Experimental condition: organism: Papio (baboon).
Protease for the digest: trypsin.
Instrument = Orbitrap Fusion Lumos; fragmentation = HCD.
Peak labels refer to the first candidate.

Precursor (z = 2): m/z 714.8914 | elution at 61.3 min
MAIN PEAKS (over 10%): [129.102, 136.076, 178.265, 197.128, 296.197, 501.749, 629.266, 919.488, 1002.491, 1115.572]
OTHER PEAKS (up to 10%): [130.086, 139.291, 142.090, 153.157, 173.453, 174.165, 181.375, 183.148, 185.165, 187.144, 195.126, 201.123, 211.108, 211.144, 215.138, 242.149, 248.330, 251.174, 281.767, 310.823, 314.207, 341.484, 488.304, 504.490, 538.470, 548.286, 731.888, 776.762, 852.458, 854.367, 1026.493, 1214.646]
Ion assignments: y_4 (548.286); y_8 (1002.491); y_8(2+) (501.749); y_9 (1115.572); y_10 (1214.646); b_2 (215.138); b_3 (314.207); y_1-H2O (129.102); y_1-NH3 (130.086); b_2-H2O (197.128); b_3-H2O (296.197); a_2 (187.144)
Best candidate: LTVLPDEIC(+71.04)NLK - low, 40%